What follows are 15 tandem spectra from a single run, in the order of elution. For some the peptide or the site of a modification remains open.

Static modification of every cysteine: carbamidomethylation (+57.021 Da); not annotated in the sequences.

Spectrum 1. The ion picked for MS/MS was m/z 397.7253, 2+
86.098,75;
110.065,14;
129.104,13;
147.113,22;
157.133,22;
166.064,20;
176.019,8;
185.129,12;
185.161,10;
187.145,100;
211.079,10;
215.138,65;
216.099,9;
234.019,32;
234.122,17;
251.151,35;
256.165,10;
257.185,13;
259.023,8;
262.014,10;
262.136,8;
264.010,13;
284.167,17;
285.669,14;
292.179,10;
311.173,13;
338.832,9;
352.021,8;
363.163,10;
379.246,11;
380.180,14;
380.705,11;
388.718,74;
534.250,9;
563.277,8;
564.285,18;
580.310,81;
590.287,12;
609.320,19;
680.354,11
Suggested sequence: IAALYDK isolated at M+1 [fair]
Explained peaks: L/I immonium = 86.098, y1 = 147.113, a2 = 157.133, b2 = 185.129, b3 = 256.165, y2 = 262.136, precursor-NH3++ = 388.718, y5 = 609.320, y6 = 680.354

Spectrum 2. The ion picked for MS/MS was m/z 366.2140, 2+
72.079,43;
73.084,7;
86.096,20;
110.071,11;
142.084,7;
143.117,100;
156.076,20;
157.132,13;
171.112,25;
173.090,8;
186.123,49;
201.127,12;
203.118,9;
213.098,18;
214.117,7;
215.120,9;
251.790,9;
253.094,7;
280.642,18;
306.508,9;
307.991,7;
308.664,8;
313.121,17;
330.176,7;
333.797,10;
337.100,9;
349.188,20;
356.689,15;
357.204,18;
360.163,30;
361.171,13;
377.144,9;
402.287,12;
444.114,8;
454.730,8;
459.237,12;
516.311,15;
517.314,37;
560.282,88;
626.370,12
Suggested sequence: no reliable match

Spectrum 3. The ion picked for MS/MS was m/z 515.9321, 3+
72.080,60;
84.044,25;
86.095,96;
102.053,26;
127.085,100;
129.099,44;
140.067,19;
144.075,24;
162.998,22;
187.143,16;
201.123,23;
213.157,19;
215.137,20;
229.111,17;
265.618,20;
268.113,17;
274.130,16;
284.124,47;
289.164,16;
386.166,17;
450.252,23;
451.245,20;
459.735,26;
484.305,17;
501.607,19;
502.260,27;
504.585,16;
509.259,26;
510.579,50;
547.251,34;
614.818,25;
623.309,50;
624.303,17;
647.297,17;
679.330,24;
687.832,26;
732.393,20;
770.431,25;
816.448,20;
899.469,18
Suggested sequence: no peptide assigned

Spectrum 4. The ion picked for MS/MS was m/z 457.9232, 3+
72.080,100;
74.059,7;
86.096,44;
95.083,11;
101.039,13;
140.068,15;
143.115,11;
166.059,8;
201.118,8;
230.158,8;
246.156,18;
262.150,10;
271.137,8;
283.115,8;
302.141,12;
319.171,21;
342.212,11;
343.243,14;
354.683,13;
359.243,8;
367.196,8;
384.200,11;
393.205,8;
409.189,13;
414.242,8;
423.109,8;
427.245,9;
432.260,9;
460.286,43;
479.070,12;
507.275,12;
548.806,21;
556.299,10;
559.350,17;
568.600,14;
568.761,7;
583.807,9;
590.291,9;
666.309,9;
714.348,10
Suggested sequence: AVK[Carbamyl]EGGEVVTIAR [good]; [Carbamyl]-AVKEGGEVVTIAR [speculative]
The doubt is over which residue is modified.
Explained peaks under the best match: V immonium = 72.080, T immonium = 74.059, L/I immonium = 86.096, y2 = 246.156, b3 = 342.212, y3 = 359.243, y8-NH3++ = 414.242, y4 = 460.286, b10++ = 507.275, y5 = 559.350, b7 = 714.348

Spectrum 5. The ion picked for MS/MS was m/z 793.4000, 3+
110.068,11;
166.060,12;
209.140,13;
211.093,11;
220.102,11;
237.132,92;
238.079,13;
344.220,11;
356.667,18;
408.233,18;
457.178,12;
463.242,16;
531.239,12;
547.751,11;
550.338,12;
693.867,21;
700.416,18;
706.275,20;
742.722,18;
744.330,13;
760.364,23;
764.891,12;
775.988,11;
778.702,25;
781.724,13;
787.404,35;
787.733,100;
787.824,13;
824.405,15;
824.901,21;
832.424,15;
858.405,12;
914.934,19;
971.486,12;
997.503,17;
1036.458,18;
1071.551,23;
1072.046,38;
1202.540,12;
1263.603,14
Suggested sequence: no confident match

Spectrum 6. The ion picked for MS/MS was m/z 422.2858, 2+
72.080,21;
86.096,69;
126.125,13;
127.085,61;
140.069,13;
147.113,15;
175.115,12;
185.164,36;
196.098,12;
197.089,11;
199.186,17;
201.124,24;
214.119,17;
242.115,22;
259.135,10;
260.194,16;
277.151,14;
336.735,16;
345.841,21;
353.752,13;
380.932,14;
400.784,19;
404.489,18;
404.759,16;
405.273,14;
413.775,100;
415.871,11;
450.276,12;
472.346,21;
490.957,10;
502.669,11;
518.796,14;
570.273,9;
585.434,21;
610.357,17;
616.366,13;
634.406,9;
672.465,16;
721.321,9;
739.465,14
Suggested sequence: K[Carbamyl]SLVLLK [fair]; [Carbamyl]-KSLVLLK [speculative]
The doubt is over which residue is modified.
Explained peaks under the best match: V immonium = 72.080, L/I immonium = 86.096, y1 = 147.113, internal-SL = 201.124, b2-NH3 = 242.115, b2 = 259.135, y2 = 260.194, y6++ = 336.735, precursor-NH3++ = 413.775, y4 = 472.346, y5 = 585.434, y6 = 672.465

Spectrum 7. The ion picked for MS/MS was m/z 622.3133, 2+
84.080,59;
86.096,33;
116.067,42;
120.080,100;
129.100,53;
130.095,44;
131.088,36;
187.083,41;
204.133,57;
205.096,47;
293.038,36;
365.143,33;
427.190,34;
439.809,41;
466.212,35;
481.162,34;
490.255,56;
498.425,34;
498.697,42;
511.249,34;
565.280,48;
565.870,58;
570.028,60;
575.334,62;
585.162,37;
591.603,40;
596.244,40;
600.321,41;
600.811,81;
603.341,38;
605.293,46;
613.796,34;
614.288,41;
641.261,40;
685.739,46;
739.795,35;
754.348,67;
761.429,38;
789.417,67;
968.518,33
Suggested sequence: FGSYWIK[Carbamyl]DGK [good]
Explained peaks: K-NH3 immonium = 84.080, L/I immonium = 86.096, F immonium = 120.080, y1-H2O = 129.100, b2-H2O = 187.083, y2 = 204.133, b2 = 205.096, y4 = 490.255, y8-H2O++ = 511.249, y5 = 603.341, precursor-NH3++ = 613.796, b5 = 641.261, b6 = 754.348, y6 = 789.417

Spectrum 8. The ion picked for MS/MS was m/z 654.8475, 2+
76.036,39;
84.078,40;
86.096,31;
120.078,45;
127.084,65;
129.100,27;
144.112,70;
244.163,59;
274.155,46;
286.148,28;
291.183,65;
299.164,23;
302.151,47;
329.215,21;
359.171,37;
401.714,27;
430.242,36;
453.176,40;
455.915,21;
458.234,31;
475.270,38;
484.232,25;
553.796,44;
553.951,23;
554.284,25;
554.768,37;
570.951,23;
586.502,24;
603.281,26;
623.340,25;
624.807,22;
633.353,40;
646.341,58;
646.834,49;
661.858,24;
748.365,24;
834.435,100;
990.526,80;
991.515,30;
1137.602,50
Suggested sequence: K[Carbamyl]FGVTEFVNPK [speculative]
Explained peaks: F immonium = 120.078, y1-H2O = 129.100, a1 = 144.112, y2 = 244.163, a2 = 291.183, b2-NH3 = 302.151, b3-NH3 = 359.171, b4-NH3 = 458.234, b4 = 475.270, precursor-NH3++ = 646.341, y7 = 834.435, y9 = 990.526, y10 = 1137.602

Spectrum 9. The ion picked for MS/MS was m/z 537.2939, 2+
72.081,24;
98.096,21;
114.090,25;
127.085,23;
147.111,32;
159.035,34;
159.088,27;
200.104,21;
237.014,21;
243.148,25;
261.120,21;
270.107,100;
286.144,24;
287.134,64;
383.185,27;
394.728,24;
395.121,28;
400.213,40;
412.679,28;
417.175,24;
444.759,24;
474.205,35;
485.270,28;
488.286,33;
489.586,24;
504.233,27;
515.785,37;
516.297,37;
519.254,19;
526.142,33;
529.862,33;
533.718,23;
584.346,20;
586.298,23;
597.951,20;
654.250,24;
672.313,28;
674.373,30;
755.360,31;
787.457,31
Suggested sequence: DK[Carbamyl]LWPMLK [good]; [Carbamyl]-DKLWPMLK [speculative]
The doubt is over which residue is modified.
Explained peaks under the best match: y1 = 147.111, b2-NH3 = 270.107, b2 = 287.134, b3-NH3 = 383.185, b3 = 400.213, y4 = 488.286, b4 = 586.298, y5 = 674.373, y6 = 787.457

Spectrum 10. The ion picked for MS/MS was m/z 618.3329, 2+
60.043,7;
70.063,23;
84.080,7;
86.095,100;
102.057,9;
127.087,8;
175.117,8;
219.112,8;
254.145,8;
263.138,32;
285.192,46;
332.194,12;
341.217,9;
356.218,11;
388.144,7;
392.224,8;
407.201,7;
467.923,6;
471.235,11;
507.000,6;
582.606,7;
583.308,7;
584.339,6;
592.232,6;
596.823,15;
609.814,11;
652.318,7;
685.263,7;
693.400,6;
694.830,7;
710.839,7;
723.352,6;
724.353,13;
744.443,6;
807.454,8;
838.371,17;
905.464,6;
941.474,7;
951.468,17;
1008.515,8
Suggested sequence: LK[Carbamyl]IDAWFGSR [fair]; [Carbamyl]-LKIDAWFGSR [speculative]
The doubt is over which residue is modified.
Explained peaks under the best match: L/I immonium = 86.095, y1 = 175.117, b2 = 285.192, b5 = 584.339, precursor-NH3++ = 609.814, y5 = 652.318, y6 = 723.352, y7 = 838.371, y8 = 951.468

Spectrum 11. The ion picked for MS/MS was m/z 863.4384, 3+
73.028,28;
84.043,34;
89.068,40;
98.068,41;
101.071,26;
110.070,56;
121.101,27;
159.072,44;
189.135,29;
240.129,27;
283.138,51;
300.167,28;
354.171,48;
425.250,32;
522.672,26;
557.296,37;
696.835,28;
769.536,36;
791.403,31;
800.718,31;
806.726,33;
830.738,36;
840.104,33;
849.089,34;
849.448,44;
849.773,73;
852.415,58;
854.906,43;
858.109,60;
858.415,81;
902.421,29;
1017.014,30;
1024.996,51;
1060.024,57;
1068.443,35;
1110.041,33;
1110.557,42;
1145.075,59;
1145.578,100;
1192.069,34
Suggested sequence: K[Carbamyl]QAVANLWIEVEAHHFDPNAQK [speculative]
Explained peaks: E-H2O immonium = 84.043, Q immonium = 101.071, H immonium = 110.070, b2-NH3 = 283.138, b2 = 300.167, y5 = 557.296, y12++ = 696.835, y15-NH3++ = 902.421, y18++ = 1060.024, y20++ = 1145.075, y20++ isotope = 1145.578

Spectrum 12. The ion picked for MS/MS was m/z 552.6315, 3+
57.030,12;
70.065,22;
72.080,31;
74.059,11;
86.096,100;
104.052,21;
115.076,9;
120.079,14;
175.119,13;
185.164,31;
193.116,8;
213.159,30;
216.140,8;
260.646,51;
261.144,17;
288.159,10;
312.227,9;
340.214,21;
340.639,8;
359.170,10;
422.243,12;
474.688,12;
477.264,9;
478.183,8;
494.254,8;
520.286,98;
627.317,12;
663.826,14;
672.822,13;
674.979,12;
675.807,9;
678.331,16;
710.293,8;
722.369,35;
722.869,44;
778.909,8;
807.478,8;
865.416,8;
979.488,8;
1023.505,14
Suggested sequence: VLVVCSELTIPTFR + a sodium ion in place of a proton (+21.982 Da) (site open) [tentative]
Explained peaks: P immonium = 70.065, V immonium = 72.080, T immonium = 74.059, L/I immonium = 86.096, F immonium = 120.079, y1 = 175.119, a2 = 185.164, b2 = 213.159, y4++ = 260.646, b3 = 312.227, y4 = 520.286, y11-H2O++ = 663.826, y11++ = 672.822, y12++ = 722.369, y12++ isotope = 722.869, y13++ = 778.909, b9 = 1023.505

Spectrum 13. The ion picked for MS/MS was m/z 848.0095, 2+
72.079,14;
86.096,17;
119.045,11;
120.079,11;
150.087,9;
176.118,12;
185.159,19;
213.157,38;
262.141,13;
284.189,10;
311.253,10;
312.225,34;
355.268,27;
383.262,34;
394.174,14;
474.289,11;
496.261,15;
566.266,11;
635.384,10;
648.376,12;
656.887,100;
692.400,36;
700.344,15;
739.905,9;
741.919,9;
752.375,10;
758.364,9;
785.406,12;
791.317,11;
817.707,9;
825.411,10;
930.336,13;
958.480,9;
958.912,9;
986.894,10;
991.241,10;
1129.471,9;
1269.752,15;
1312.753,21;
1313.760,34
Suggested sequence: LVVAPPNFVIK[Carbamyl]IVDK [speculative]
Explained peaks: V immonium = 72.079, L/I immonium = 86.096, F immonium = 120.079, b2 = 213.157, y2 = 262.141, b3 = 312.225, a4 = 355.268, b4 = 383.262, y4 = 474.289, y11-NH3++ = 648.376, y11++ = 656.887, y12++ = 692.400, y11 = 1312.753, y11 isotope = 1313.760

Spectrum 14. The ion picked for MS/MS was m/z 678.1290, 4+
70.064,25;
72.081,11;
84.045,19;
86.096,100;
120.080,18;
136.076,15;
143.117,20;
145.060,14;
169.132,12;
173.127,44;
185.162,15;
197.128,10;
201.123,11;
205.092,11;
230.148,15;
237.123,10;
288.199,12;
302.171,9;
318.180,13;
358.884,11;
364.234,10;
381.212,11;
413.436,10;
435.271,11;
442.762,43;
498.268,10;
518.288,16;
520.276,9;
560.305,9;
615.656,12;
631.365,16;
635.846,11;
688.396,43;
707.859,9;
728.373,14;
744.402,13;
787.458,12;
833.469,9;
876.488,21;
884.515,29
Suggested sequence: SLTYLDLNHNK[Carbamyl]IIGSLPVGLTELR [speculative]
Explained peaks: P immonium = 70.064, V immonium = 72.081, E-H2O immonium = 84.045, L/I immonium = 86.096, Y immonium = 136.076, internal-GS = 145.060, internal-PV-CO = 169.132, a2 = 173.127, internal-PV = 197.128, b2 = 201.123, y2 = 288.199, b3 = 302.171, y8++ = 442.762, y4 = 518.288, b5-H2O = 560.305, y5 = 631.365, y6 = 688.396, b12++ = 728.373, y7 = 787.458, y8 = 884.515

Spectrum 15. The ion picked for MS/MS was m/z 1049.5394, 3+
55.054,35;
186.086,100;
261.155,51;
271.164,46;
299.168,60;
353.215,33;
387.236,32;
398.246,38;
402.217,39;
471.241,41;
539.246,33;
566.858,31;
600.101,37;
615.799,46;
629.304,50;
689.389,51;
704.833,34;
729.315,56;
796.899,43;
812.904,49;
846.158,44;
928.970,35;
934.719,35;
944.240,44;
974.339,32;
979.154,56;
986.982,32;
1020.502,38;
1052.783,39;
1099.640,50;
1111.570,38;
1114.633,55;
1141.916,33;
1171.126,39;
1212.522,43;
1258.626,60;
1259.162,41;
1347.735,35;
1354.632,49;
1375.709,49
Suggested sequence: no confident match

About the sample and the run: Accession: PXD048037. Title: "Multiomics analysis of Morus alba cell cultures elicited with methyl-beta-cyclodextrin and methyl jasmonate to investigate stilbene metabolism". The sample was obtained from Morus alba. Conditions of this sample: material: suspension culture cells; extract: total protein, phenol extraction, tryptic digest. For digestion, trypsin was used. Spectra were recorded on 6550 iFunnel Q-TOF LC/MS using CID fragmentation.